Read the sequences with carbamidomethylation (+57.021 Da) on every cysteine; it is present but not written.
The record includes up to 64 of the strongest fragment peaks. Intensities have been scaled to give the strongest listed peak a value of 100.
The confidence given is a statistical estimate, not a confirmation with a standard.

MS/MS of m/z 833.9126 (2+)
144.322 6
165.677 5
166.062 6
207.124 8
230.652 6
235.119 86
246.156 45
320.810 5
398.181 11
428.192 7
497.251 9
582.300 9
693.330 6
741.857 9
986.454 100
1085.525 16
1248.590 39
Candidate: ALPHYVPNETSPDAR (prob. 90%)
Modified residues: none
Calculated monoisotopic mass: 1665.8111 Da
Backbone bonds with an ion: 6 of 14
Protein: Multifunctional fusion protein (rpoA, A0A060HJ87)
Position in protein: 815-829
Organism: Nitrososphaera viennensis
Order not shown by the fragments: A1-L2, P7-D13, A14-R15
Interpreted peaks:
| m/z | ion |
|---|---|
| 207.124 | int. PH-CO |
| 235.119 | int. PH |
| 246.156 | y(2) |
| 398.181 | int. PHY |
| 497.251 | int. PHYV |
| 582.300 | b(5) |
| 693.330 | y(12)²⁺ |
| 741.857 | y(13)²⁺ |
| 986.454 | y(9) |
| 1085.525 | y(10) |
| 1248.590 | y(11) |

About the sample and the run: In terms of species, the sample is from Nitrososphaera viennensis EN76. Sample conditions: strain: EN76; material: cells; treatment: copper limitation (TETA chelator); time: 13 days; extract: TRIzol protein extract. Enzyme used for proteolysis: trypsin. The spectra were recorded on Q Exactive Plus. These are deconvoluted peaks, so an ion of higher charge, the precursor included, can appear at its 1+ m/z.